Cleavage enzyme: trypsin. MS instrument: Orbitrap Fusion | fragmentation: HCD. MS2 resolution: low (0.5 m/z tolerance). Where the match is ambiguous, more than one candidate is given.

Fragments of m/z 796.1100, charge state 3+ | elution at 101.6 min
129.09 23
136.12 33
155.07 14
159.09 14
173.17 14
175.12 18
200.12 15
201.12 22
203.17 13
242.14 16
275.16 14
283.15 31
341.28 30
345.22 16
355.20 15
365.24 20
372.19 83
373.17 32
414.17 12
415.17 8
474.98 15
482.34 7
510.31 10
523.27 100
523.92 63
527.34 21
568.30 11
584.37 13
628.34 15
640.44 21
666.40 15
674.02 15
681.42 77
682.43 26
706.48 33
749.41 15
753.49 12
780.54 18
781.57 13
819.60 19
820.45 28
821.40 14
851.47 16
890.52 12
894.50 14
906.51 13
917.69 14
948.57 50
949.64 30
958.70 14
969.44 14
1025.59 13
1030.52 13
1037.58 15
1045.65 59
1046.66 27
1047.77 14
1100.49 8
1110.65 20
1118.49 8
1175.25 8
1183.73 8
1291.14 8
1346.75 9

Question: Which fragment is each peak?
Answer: 175.12 = y1 +R, 345.22 = y3 +GI, 173.17 = y3 2+, 584.37 = y6 +PAA, 681.42 = y7 +P, 341.28 = y7 2+, 780.54 = y8 +V, 851.47 = y9 +A, 948.57 = y10 +P, 474.98 = y10 2+, 1045.65 = y11 +P, 523.27 = y11 2+, 1346.75 = y14 +PGF, 674.02 = y14 2+, 414.17 = b4, 527.34 = b5 +L, 640.44 = b6 +I, 753.49 = b7 +I, 969.44 = b9 +ES, 283.15 = b3-H2O, 510.31 = b5-NH3, 159.09 = a2, 682.43 = y7 iso1, 949.64 = y10 iso1, 1046.66 = y11 iso1

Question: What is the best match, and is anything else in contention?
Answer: ADNILIIESAPGFPPAVPPAAGIR - 0.99